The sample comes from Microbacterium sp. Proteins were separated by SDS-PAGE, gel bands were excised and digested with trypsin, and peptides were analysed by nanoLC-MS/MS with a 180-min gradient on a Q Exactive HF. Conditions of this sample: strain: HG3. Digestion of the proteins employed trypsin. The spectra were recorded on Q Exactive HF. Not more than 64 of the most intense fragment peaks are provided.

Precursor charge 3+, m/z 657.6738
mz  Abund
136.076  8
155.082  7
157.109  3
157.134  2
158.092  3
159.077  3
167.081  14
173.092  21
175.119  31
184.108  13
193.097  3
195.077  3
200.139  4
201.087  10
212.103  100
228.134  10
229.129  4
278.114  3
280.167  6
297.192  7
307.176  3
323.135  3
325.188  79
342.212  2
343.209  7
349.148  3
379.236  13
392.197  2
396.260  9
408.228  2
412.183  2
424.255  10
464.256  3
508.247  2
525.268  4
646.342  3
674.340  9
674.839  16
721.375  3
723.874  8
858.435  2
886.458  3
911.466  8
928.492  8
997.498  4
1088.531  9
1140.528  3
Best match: AEPNLVGYGAAPTSSGRPAR, very likely, 90%
Chemical formula: C84H135N27O28 | Monoisotopic mass: 1969.9970 Da | Error: +1.3 ppm | Explained intensity: 50% | Bond coverage: 7 of 19 | Observed mass: 1970.000 Da | Order not fixed by the main ion series: A1-E2, P3-N4, G7-A11, P12-R17, P18-A19
What each peak is:
m/z 175.12: y1
m/z 343.21: y3
m/z 928.49: y9
m/z 674.34: y14++
m/z 723.87: y15++
m/z 201.09: b2
m/z 412.18: b4
m/z 525.27: b5
m/z 157.11: y1-H2O
m/z 158.09: y1-NH3
m/z 229.13: y2-NH3
m/z 911.47: y9-NH3
m/z 173.09: a2
m/z 278.11: int(GYG)
m/z 325.19: int(PNL)
m/z 349.15: int(GYGA)
m/z 424.26: int(PNLV)
m/z 136.08: Y immonium
m/z 674.84: y14++ M+1